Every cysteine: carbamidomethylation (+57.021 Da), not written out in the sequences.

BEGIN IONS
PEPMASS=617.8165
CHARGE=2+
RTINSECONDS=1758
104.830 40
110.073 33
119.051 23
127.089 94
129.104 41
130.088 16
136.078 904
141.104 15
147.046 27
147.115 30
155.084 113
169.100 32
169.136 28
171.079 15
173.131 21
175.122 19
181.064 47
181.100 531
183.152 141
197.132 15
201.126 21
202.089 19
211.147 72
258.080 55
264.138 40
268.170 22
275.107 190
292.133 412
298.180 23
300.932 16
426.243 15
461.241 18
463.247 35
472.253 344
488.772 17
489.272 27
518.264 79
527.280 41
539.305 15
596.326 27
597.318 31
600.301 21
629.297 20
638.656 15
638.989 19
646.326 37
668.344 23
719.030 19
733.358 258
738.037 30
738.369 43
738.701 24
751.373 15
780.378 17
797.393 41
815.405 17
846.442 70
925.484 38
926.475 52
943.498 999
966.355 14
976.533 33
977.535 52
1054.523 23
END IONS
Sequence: YQPLSQGNAEK 99%
Modifications: none | Theoretical neutral mass: 1233.5990 Da | Intensity explained: 71% | Cleavages seen: 7 of 10 | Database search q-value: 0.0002
Peak assignments:
- y9, 943.498
- imm(Y), 136.078
- b2, 292.133
- y9++, 472.253
- y7, 733.358
- b2-NH3, 275.107
- internal-PL-CO, 183.152
- y5, 518.264
- internal-PL, 211.147
- y8, 846.442
- y9-NH3, 926.475
- y10-H2O++, 527.280
- y1-H2O, 129.104
- a2, 264.138
- y9-H2O, 925.484
- y6, 646.326
- y9-H2O++, 463.247
- y1, 147.115
- y10-NH3, 1054.523
- internal-PLS, 298.180
- internal-LS, 201.126
- internal-LS-CO, 173.131
- y6-NH3, 629.297
- y4, 461.241
- y1-NH3, 130.088
- internal-QPLS, 426.243

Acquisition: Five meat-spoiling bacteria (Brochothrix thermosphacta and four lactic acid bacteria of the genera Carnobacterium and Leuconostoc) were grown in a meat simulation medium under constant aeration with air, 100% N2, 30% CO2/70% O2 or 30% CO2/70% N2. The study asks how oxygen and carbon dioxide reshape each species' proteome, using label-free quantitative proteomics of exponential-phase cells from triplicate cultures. The sample: material: bacterial cells; medium: meat simulation medium; time: exponential growth phase. Proteins were subjected to digestion with trypsin. Measured on Q Exactive HF-X (HCD).